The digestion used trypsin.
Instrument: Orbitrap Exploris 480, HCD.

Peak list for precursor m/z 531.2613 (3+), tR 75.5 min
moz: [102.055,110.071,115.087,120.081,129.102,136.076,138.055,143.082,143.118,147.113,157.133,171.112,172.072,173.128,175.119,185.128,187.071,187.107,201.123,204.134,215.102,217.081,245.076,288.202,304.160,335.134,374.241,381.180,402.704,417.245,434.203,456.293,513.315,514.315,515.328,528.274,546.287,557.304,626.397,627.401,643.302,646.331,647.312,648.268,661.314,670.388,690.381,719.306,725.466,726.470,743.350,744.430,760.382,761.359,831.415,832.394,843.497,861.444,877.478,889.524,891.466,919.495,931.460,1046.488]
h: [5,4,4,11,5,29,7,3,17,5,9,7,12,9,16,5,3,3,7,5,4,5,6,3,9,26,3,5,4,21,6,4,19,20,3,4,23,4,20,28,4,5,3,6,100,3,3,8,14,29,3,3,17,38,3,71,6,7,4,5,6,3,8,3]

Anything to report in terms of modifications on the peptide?
No modification to report.

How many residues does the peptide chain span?
It contains 13 residues.

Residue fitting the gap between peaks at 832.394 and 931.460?
A gap of 99.066 fits valine (V), residue mass 99.068.

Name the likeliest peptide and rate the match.
- LNRFDDAVDELER | 99%

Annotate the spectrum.
m/z 175.119: y1
m/z 304.160: y2
m/z 417.245: y3
m/z 546.287: y4
m/z 661.314: y5
m/z 760.382: y6
m/z 831.415: y7
m/z 646.331: b5
m/z 761.359: b6
m/z 381.180: b6++
m/z 832.394: b7
m/z 931.460: b8
m/z 1046.488: b9
m/z 528.274: y4-H2O
m/z 643.302: y5-H2O
m/z 743.350: b6-H2O
m/z 143.118: int AV-CO
m/z 171.112: int AV
m/z 187.071: int DA
m/z 187.107: int VD-CO
m/z 215.102: int VD
m/z 217.081: int DE-CO
m/z 245.076: int DE
m/z 102.055: imm E
m/z 120.081: imm F

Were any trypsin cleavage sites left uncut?
Cleavage did not occur after R3; the total is 1.